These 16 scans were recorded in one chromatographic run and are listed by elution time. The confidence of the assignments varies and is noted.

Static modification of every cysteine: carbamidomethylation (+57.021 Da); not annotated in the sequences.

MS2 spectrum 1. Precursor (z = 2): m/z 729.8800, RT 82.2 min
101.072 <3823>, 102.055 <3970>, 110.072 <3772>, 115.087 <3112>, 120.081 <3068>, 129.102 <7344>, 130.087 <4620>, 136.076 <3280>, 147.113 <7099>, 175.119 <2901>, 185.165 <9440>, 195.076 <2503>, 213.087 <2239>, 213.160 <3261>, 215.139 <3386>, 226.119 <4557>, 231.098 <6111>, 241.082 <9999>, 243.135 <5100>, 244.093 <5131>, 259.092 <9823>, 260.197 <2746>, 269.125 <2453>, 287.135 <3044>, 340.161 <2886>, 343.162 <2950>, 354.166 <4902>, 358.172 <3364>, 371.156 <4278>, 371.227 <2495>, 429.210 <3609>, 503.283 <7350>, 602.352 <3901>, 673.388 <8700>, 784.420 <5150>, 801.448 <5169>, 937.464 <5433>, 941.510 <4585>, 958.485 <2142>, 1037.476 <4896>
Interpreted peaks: 147.113 (y1 +K) | 260.197 (y2 +I) | 503.283 (y4 +DQ) | 602.352 (y5 +V) | 673.388 (y6 +A) | 801.448 (y7 +Q) | 259.092 (b2 +EE) | 129.102 (y1-H2O) | 130.087 (y1-NH3) | 371.227 (y3-NH3) | 784.420 (y7-NH3) | 941.510 (y8-NH3) | 241.082 (b2-H2O) | 354.166 (b3-H2O) | 102.055 (a1) | 231.098 (a2) | 215.139 (internal EL-CO) | 243.135 (internal EL) | 244.093 (internal DQ) | 269.125 (internal ER(cit)-H2O) | 287.135 (internal ER(cit)) | 343.162 (internal VDQ) | 101.072 (immonium Q)
Interpretation: EELER(cit)QAVDQIK - 99%
PTMs: citrullination on R5
Elemental formula: C61H103N17O24
Monoisotopic mass: 1457.7362 Da
Species: Homo sapiens
Precursor neutral mass: 1457.745 Da

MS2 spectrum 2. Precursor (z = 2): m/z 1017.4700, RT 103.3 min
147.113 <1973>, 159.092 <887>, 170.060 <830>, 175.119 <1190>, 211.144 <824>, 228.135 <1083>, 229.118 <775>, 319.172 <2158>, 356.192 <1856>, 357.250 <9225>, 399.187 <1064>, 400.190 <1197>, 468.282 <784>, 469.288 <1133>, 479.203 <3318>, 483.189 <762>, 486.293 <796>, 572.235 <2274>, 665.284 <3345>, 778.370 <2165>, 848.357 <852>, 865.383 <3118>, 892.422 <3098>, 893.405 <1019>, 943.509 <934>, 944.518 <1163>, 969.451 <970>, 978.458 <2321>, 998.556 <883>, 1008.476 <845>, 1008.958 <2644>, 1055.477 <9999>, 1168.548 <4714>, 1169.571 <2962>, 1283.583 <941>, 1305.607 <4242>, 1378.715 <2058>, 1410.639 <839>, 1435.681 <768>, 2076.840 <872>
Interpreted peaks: 175.119 (y1 +R) | 319.172 (y3 +SG) | 479.203 (y4 +C) | 665.284 (y5 +W) | 778.370 (y6 +L) | 892.422 (y7 +N) | 1055.477 (y8 +Y) | 1168.548 (y9 +I) | 1305.607 (y10 +H) | 228.135 (b2 +LN) | 356.192 (b3 +Q) | 865.383 (b7) | 978.458 (b8 +I) | 848.357 (b7-NH3) | 159.092 (immonium W)
Interpretation: LNQENEHIYNLWCSGR via the M+1 peak - 90%
PTMs: only the fixed ones
Elemental formula: C87H129N27O28S
Monoisotopic mass: 2031.9221 Da
Species: Homo sapiens
Precursor neutral mass: 2032.925 Da (M+1 peak)

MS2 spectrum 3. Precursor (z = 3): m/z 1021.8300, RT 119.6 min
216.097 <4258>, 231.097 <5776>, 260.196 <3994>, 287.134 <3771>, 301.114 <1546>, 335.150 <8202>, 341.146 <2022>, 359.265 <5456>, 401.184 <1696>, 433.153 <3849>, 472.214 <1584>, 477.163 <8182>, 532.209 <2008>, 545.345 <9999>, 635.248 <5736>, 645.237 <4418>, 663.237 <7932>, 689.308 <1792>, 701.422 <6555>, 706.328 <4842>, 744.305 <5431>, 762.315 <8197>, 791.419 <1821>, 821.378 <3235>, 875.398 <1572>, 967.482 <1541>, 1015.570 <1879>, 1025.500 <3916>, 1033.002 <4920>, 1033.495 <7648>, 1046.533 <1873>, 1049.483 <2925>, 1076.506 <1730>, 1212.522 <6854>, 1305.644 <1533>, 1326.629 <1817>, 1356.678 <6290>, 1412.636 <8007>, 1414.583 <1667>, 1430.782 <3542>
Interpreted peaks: 335.150 (y2 +CR) | 706.328 (y5 +KQD) | 1049.483 (y8 +EVD) | 1212.522 (y9 +Y) | 1412.636 (y11 +SI) | 216.097 (b2 +NT) | 287.134 (b3 +A) | 433.153 (y3-NH3) | 689.308 (y5-NH3) | 1305.644 (b12-NH3)
Interpretation: NTALETLHQNSITQVSIYEVDKQDCR via the M+1 peak - 35% / NTALETLHQN(deam)SITQVSIYEVDKQDCR - 25% / NTALETLHQ(deam)NSITQVSIYEVDKQDCR - 15% / NTALETLHQNSITQ(deam)VSIYEVDKQDCR - 10%
Species: Homo sapiens
Precursor neutral mass: 3062.468 Da (M+1 peak)

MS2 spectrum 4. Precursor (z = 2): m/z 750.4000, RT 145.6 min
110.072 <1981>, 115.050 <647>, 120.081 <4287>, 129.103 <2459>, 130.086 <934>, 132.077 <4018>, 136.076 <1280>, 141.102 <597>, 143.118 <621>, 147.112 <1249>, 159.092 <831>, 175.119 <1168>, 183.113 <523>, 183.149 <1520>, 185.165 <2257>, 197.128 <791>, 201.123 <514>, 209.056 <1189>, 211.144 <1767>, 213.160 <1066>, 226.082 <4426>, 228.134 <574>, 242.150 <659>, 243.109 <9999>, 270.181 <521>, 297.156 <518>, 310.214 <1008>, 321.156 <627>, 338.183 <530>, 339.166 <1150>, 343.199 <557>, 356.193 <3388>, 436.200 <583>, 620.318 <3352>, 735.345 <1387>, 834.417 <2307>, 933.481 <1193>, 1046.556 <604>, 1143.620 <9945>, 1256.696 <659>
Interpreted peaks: 175.119 (y1 +R) | 436.200 (y3 +CT) | 620.318 (y5 +AI) | 735.345 (y6 +D) | 834.417 (y7 +V) | 933.481 (y8 +V) | 1046.556 (y9 +L) | 1143.620 (y10 +P) | 1256.696 (y11 +L) | 243.109 (b2 +NQ) | 356.193 (b3 +L) | 226.082 (b2-NH3) | 338.183 (b3-H2O) | 339.166 (b3-NH3) | 183.149 (internal LP-CO) | 185.165 (internal LV-CO) | 211.144 (internal LP) | 213.160 (internal LV) | 242.150 (internal QL) | 310.214 (internal PLV)
Interpretation: NQLPLVVDAICTR via the M+1 peak - 90%
PTMs: only the fixed ones
Elemental formula: C64H111N19O20S
Monoisotopic mass: 1497.7973 Da
Species: Homo sapiens
Precursor neutral mass: 1498.785 Da (M+1 peak)

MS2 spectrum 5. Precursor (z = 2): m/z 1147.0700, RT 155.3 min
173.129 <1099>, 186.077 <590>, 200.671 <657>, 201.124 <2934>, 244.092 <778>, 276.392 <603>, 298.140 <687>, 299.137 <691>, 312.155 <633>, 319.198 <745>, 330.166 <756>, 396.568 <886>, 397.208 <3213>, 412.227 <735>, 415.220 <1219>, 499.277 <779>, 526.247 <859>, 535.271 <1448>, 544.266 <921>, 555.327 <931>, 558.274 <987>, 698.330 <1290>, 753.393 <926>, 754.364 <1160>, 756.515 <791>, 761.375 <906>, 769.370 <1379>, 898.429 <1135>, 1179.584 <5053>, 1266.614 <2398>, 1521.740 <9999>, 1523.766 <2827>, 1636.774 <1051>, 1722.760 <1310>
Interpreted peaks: 319.198 (y3 +TAK) | 535.271 (y5 +SE) | 698.330 (y6 +Y) | 769.370 (y7 +A) | 898.429 (y8 +E) | 1179.584 (y11 +PAL) | 1266.614 (y12 +S) | 1521.740 (y15 +PGT) | 761.375 (y15^2) | 415.220 (b4) | 1523.766 (b15) | 201.124 (y2-NH3) | 397.208 (b4-H2O) | 754.364 (b7-NH3) | 244.092 (internal EN) | 312.155 (internal SLE-H2O) | 330.166 (internal SLE)
Interpretation: VDISLENPGTSPALEAYSETAK via the M+1 peak - 80% / VDISLEN(deam)PGTSPALEAYSETAK - 5%
Species: Homo sapiens
Precursor neutral mass: 2292.125 Da (M+1 peak)

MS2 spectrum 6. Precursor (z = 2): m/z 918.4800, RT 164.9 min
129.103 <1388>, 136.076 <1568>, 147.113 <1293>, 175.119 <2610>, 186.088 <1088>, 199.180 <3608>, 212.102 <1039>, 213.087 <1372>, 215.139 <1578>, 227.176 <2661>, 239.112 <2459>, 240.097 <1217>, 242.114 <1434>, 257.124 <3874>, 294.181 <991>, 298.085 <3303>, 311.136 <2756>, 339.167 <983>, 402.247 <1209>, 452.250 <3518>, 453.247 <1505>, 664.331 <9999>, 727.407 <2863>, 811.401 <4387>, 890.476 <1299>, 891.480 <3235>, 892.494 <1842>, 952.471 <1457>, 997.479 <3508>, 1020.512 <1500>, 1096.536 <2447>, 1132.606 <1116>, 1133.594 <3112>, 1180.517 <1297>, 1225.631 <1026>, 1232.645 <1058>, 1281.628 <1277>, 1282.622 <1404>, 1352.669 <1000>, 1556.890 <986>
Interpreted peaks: 147.113 (y1 +K) | 294.181 (y2 +F) | 452.250 (y4 +SA) | 664.331 (y6 +PD) | 811.401 (y7 +F) | 997.479 (y8 +W) | 1281.628 (y11 +GQV) | 1352.669 (y12 +A) | 227.176 (b2 +II) | 129.103 (y1-H2O) | 199.180 (a2) | 186.088 (internal GQ) | 213.087 (internal PD) | 257.124 (internal QQ) | 1282.622 (y11 isotope)
Interpretation: IIQQAGQVWFPDSAFK via the M+1 peak - 90%
PTMs: none
Elemental formula: C87H127N21O23
Monoisotopic mass: 1833.9414 Da
Species: Homo sapiens
Precursor neutral mass: 1834.945 Da (M+1 peak)
Likely interfering peptide: LEDETILEYPIDVQR/2 at m/z 916.97, with 175.119 (y1) | 402.247 (y3) | 727.407 (y6) | 890.476 (y7) | 1132.606 (y9)

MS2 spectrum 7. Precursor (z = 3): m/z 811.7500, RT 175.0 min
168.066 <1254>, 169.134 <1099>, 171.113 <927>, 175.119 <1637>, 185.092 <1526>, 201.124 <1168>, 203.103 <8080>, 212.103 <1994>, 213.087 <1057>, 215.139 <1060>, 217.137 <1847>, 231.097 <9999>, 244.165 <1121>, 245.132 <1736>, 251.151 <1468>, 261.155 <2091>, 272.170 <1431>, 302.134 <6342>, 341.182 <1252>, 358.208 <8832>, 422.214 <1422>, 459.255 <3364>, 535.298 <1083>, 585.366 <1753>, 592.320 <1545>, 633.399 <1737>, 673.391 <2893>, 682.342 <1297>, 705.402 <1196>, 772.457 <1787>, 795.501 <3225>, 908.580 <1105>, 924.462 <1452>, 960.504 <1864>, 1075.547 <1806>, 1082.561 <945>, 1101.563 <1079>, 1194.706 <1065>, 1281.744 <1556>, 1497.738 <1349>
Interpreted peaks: 261.155 (y2 +NK) | 358.208 (y3 +P) | 459.255 (y4 +T) | 673.391 (y6 +TL) | 772.457 (y7 +V) | 1075.547 (y10 +DGM) | 1497.738 (y13 +FFQ) | 1101.563 (y20^2) | 231.097 (b2 +TE) | 302.134 (b3 +A) | 1082.561 (b10) | 341.182 (y3-NH3) | 213.087 (b2-H2O) | 203.103 (a2) | 171.113 (internal AV) | 201.124 (internal VT) | 212.103 (internal PN) | 215.139 (internal TL) | 251.151 (internal HI) | 422.214 (internal GQVH)
Interpretation: TEAVGQVHIFFQDGMVTLTPNK via the M+1 peak - 90%
PTMs: none
Elemental formula: C109H170N28O33S
Monoisotopic mass: 2431.2206 Da
Species: Homo sapiens
Precursor neutral mass: 2432.228 Da (M+1 peak)

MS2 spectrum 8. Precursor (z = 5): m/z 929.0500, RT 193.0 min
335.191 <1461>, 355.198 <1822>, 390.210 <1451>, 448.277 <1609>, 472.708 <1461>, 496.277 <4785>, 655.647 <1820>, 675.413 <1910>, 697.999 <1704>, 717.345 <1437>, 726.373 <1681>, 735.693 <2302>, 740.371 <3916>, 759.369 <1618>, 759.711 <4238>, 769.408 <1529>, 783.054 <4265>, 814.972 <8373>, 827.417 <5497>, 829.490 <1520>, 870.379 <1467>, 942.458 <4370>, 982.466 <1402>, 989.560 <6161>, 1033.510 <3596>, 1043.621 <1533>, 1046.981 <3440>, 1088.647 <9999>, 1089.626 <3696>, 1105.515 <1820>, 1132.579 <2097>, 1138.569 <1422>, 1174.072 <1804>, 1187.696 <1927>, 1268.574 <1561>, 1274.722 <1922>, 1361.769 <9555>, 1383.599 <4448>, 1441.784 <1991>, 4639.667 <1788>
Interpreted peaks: 390.210 (y3 +NTR) | 740.371 (y6 +HNV) | 827.417 (y7 +S) | 1105.515 (y9 +YD) | 1268.574 (y10 +Y) | 1383.599 (y11 +D) | 870.379 (y14^2 +NEL) | 472.708 (b8^2) | 982.466 (b17^2) | 697.999 (b18^3 +Q) | 735.693 (b19^3 +I) | 1138.569 (b20^2 +A) | 759.369 (b20^3) | 1174.072 (b21^2 +A) | 783.054 (b21^3) | 1046.981 (y17-NH3^2)
Interpretation: KHEAFESDLAAHQDRVEQIAAIAQELNELDYYDSHNVNTR via the M+1 peak - 90%
PTMs: none
Elemental formula: C199H303N59O70
Monoisotopic mass: 4639.1964 Da
Species: Homo sapiens
Precursor neutral mass: 4640.214 Da (M+1 peak)

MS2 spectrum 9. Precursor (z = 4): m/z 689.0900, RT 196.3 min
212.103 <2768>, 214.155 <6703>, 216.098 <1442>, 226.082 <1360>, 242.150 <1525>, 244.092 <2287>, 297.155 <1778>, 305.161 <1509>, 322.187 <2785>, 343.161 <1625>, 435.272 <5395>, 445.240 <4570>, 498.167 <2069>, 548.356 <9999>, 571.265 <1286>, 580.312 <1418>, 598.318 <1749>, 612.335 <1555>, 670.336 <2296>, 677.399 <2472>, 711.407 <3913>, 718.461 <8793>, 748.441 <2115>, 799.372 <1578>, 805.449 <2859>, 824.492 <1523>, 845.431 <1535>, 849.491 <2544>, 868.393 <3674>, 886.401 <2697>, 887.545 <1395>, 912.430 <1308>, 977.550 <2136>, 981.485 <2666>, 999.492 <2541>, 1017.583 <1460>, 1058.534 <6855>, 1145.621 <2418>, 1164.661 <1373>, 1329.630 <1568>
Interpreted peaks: 322.187 (y2 +FR) | 435.272 (y3 +L) | 548.356 (y4 +I) | 718.461 (y6 +GI) | 571.265 (b5) | 670.336 (b6 +V) | 799.372 (b7 +E) | 886.401 (b8 +S) | 999.492 (b9 +L) | 305.161 (y2-NH3) | 868.393 (b8-H2O) | 981.485 (b9-H2O) | 216.098 (internal TN) | 226.082 (internal NE-H2O) | 244.092 (internal NE) | 343.161 (internal NVE)
Interpretation: FAHTNVESLVNEYDDNGEGIILFR via the M+1 peak - 80% / FAHTNVESLVNEYDDN(deam)GEGIILFR - 5%
Species: Homo sapiens
Precursor neutral mass: 2752.331 Da (M+1 peak)

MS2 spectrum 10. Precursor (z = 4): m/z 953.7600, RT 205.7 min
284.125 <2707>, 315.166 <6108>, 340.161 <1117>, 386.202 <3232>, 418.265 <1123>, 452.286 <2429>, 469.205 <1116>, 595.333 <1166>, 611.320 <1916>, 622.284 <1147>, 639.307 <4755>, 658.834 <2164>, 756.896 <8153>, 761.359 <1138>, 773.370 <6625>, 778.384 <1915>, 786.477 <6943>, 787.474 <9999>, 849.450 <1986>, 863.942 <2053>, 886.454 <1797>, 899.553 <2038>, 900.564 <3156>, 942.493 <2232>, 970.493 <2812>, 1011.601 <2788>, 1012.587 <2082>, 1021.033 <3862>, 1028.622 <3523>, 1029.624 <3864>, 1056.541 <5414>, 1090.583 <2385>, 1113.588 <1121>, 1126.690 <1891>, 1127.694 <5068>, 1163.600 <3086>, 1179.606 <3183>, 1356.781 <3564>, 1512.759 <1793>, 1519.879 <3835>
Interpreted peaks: 773.370 (y7) | 886.454 (y8 +L) | 1179.606 (y11 +GVH) | 658.834 (y12^2 +H) | 756.896 (y14^2 +PV) | 863.942 (y16^2 +VD) | 970.493 (y19^2 +GGV) | 1056.541 (y21^2 +AT) | 315.166 (internal TGGV) | 452.286 (internal PLLQ)
Interpretation: GLVPQN(deam)EGLPLLQVQLATGGVVDPVHGVHLPQAAACR - 35% / GLVPQ(deam)NEGLPLLQVQLATGGVVDPVHGVHLPQAAACR - 20% / GLVPQNEGLPLLQ(deam)VQLATGGVVDPVHGVHLPQAAACR - 15% / GLVPQNEGLPLLQVQ(deam)LATGGVVDPVHGVHLPQAAACR - 15%
Species: Homo sapiens
Precursor neutral mass: 3811.011 Da

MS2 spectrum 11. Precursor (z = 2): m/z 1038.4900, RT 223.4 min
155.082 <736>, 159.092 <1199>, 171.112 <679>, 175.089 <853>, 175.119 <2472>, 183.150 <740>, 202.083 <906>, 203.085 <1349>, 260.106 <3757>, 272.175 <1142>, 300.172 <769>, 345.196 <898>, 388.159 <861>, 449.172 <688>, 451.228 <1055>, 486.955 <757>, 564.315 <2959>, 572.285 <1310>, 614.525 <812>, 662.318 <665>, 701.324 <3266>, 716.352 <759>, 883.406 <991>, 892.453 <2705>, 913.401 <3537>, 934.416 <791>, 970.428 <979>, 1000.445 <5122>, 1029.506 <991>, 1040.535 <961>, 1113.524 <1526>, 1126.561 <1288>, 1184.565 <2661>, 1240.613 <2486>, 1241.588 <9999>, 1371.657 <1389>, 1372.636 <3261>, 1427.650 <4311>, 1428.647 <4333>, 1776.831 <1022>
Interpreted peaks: 175.119 (y1 +R) | 572.285 (y4 +YYA) | 701.324 (y5 +E) | 913.401 (y7 +PD) | 1000.445 (y8 +S) | 1113.524 (y9 +L) | 1184.565 (y10 +A) | 1241.588 (y11 +G) | 1427.650 (y12 +W) | 300.172 (b2 +LW) | 272.175 (a2) | 202.083 (internal SN) | 159.092 (immonium W) | 1428.647 (y12 isotope)
Interpretation: LWSNFWGALSPDEYYAR via the M+1 peak - 90%
PTMs: none
Elemental formula: C99H131N23O27
Monoisotopic mass: 2073.9585 Da
Species: Homo sapiens
Precursor neutral mass: 2074.965 Da (M+1 peak)

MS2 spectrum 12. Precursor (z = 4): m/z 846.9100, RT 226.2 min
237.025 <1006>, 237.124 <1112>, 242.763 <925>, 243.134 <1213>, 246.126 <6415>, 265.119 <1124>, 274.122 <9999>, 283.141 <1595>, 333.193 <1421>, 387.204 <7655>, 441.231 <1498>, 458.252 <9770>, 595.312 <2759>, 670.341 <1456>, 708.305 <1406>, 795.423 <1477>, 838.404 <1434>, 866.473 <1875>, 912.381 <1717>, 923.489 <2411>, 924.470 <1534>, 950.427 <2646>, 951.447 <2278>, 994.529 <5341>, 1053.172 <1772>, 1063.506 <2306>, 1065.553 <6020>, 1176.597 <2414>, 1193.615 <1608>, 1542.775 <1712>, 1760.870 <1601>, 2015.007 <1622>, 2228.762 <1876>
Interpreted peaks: 458.252 (y3 +PWR) | 595.312 (y4 +H) | 795.423 (y6 +TV) | 866.473 (y7 +A) | 923.489 (y8 +G) | 994.529 (y9 +A) | 1065.553 (y10 +A) | 1193.615 (y11 +Q) | 951.447 (y18^2) | 2015.007 (y19 +L) | 274.122 (b2 +CL) | 387.204 (b3 +L) | 441.231 (y3-NH3) | 1176.597 (y11-NH3) | 246.126 (a2) | 237.124 (internal TY-CO) | 265.119 (internal TY) | 283.141 (internal PGQ)
Interpretation: CLLPGQSGPLCDALATYAAACQAAGATVHPWR via the M+1 peak - 90%
PTMs: only the fixed ones
Elemental formula: C146H227N43O44S3
Monoisotopic mass: 3382.6009 Da
Species: Homo sapiens
Precursor neutral mass: 3383.611 Da (M+1 peak)

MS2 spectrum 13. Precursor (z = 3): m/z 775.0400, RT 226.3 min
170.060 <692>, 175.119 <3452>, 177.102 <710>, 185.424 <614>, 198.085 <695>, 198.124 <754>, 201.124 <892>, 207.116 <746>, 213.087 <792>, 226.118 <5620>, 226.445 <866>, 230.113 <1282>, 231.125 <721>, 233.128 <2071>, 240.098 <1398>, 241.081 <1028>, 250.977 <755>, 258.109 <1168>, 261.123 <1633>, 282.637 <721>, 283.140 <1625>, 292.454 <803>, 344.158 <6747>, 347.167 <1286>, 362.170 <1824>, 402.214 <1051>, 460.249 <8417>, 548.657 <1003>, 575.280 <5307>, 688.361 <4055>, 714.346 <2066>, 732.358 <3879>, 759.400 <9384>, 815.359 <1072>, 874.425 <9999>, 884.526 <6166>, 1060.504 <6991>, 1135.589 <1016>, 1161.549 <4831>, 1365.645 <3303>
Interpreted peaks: 175.119 (y1 +R) | 347.167 (y3 +GD) | 460.249 (y4 +L) | 575.280 (y5 +D) | 688.361 (y6 +L) | 759.400 (y7 +A) | 874.425 (y8 +D) | 1060.504 (y9 +W) | 1365.645 (y12 +GFT) | 258.109 (b2 +QE) | 732.358 (b6) | 1161.549 (b10) | 240.098 (b2-H2O) | 241.081 (b2-NH3) | 714.346 (b6-H2O) | 230.113 (a2) | 198.124 (internal PQ-CO) | 226.118 (internal PQ) | 233.128 (internal PY-CO) | 261.123 (internal PY) | 283.140 (internal PQG) | 344.158 (internal PYT-H2O) | 362.170 (internal PYT)
Interpretation: QEPYTLPQGFTWDALDLGDR via the M+1 peak - 90%
PTMs: none
Elemental formula: C105H152N26O34
Monoisotopic mass: 2321.0964 Da
Species: Homo sapiens
Precursor neutral mass: 2322.098 Da (M+1 peak)

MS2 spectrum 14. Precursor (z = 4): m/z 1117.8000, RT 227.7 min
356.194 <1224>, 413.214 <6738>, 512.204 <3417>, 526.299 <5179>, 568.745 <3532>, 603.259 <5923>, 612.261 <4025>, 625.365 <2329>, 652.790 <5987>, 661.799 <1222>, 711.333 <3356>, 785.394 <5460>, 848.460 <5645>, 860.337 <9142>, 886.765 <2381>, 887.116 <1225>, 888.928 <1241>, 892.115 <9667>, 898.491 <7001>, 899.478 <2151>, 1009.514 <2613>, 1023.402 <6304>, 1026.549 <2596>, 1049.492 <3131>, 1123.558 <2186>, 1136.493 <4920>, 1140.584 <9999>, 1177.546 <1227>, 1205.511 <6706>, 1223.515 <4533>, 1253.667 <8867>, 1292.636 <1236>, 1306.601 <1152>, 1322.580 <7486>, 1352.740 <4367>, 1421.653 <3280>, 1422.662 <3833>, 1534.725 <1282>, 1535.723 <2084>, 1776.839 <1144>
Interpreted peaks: 413.214 (y3 +HEK) | 526.299 (y4 +L) | 625.365 (y5 +V) | 785.394 (y6 +C) | 898.491 (y7 +L) | 1026.549 (y8 +Q) | 1140.584 (y9 +N) | 1253.667 (y10 +L) | 1352.740 (y11 +V) | 892.115 (y22^3) | 1009.514 (y8-NH3) | 1123.558 (y9-NH3) | 899.478 (y15-NH3^2) | 1776.839 (b31-H2O^2) | 356.194 (internal LNQ)
Interpretation: NLGKVGSKCCKHPEAKRMPCAEDYLSVVLNQLCVLHEK - 90%
PTMs: only the fixed ones
Elemental formula: C190H315N57O57S5
Monoisotopic mass: 4467.2106 Da
Species: Homo sapiens
Precursor neutral mass: 4467.171 Da

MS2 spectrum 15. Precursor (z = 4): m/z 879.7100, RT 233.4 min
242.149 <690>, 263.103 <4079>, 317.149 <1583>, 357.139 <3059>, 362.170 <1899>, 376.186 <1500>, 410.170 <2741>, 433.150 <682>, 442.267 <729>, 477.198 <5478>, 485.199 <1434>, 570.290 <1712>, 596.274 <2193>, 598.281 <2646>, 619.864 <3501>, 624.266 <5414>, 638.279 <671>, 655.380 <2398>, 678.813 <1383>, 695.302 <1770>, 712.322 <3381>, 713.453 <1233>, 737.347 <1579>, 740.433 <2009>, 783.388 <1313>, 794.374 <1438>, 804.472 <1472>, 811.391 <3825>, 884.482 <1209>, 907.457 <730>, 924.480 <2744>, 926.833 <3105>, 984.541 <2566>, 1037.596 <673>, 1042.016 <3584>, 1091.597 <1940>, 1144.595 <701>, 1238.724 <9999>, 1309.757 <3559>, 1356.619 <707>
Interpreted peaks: 713.453 (y7) | 1238.724 (y12) | 619.864 (y12^2) | 1309.757 (y13 +A) | 655.380 (y13^2) | 740.433 (y15^2 +GL) | 804.472 (y16^2 +Q) | 884.482 (y17^2 +C) | 984.541 (y19^2 +IS) | 926.833 (y27^3) | 362.170 (b3 +DVF) | 477.198 (b4 +D) | 624.266 (b5 +F) | 737.347 (b6 +I) | 1037.596 (y10-NH3) | 596.274 (a5) | 242.149 (internal QL) | 263.103 (internal FD) | 357.139 (internal PGSD) | 376.186 (internal DFI) | 410.170 (internal FDF) | 433.150 (internal SCQG) | 485.199 (internal PGSDQ) | 598.281 (internal PGSDQL)
Interpretation: DVFDFIPGSDQLNVISCQGLAPSQGRPGLSLVK via the M+1 peak - 75% / DVFDFIPGSDQLN(deam)VISCQGLAPSQGRPGLSLVK - 10%
Species: Homo sapiens
Precursor neutral mass: 3514.811 Da (M+1 peak)

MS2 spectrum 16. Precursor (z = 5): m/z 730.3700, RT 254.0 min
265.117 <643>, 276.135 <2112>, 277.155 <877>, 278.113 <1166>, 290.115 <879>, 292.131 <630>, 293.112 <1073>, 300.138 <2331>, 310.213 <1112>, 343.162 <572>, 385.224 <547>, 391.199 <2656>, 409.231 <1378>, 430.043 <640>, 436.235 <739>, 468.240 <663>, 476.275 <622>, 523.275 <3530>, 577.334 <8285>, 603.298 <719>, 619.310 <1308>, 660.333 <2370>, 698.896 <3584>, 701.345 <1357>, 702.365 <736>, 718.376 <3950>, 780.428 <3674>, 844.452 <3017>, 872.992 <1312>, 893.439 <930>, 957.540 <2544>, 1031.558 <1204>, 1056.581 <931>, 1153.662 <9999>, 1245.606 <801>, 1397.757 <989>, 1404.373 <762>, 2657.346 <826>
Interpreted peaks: 409.231 (y3 +PHR) | 523.275 (y4 +N) | 660.333 (y5 +H) | 844.452 (y7 +LA) | 957.540 (y8 +L) | 1153.662 (y10 +PV) | 577.334 (y10^2) | 385.224 (y10^3) | 698.896 (y13^2 +GSV) | 780.428 (y14^2 +Y) | 277.155 (b2 +LY) | 391.199 (b3 +N) | 619.310 (b5 +LD) | 718.376 (b6 +V) | 701.345 (b6-NH3) | 265.117 (internal YE-CO) | 276.135 (internal FQ) | 278.113 (internal YN) | 292.131 (internal QY) | 293.112 (internal YE) | 300.138 (internal PMA) | 310.213 (internal PVL) | 343.162 (internal NLD) | 436.235 (internal LAHN)
Interpretation: LYNLDVFQYELYN(deam)PMALYGSVPVLLAHNPHR - 50% / LYNLDVFQ(deam)YELYNPMALYGSVPVLLAHNPHR - 25% / LYNLDVFQYELYNPMALYGSVPVLLAHNPHR via the M+1 peak - 15%
Species: Homo sapiens
Precursor neutral mass: 3646.814 Da

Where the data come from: The biological material was derived from Homo sapiens. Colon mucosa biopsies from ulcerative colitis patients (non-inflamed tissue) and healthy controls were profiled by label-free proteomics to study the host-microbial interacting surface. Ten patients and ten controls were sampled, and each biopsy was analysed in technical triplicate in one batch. Sample conditions: material: colon mucosa biopsy (sigmoid); clinical group: healthy control; method: nanoLC C18, Q Exactive Plus, positive DDA, label-free. The peptides come from proteins digested with trypsin. Frag. method: HCD.